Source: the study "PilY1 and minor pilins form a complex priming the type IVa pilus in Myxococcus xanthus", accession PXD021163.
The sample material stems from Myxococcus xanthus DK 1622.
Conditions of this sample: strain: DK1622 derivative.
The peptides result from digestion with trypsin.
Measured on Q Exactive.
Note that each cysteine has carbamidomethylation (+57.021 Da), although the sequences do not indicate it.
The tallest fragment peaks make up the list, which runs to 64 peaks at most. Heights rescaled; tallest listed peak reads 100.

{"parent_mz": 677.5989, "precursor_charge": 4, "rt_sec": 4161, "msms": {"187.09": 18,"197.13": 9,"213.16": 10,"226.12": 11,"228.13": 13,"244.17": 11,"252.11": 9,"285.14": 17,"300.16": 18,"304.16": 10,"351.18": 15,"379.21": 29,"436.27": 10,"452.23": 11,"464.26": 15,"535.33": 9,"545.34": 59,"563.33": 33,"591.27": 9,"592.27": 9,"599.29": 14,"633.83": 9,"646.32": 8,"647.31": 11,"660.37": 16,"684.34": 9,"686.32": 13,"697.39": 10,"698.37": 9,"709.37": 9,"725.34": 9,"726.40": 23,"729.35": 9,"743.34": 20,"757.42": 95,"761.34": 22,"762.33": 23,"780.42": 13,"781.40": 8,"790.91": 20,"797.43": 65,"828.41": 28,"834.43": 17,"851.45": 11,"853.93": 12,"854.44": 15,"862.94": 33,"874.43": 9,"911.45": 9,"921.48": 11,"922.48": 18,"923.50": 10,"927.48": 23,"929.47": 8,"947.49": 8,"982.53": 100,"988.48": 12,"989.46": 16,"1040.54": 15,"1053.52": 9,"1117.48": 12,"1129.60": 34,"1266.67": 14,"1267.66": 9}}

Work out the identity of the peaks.
545.34 y5; 660.37 y6; 757.42 y7; 379.21 y7^2; 982.53 y9; 1129.60 y10; 1266.67 y11; 633.83 y11^2; 790.91 y15^2; 834.43 y16^2; 862.94 y17^2; 213.16 b2; 464.26 b4; 563.33 b5; 726.40 b6; 797.43 b7; 1040.54 b9; 853.93 y17-H2O^2; 709.37 b6-NH3; 436.27 a4; 535.33 a5; 226.12 PQ internal; 252.11 NH internal; 285.14 HF internal; 351.18 VNH internal

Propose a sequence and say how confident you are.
{"IVNHVYAWGSGGTVHFPQPDGTLVR": "99%"}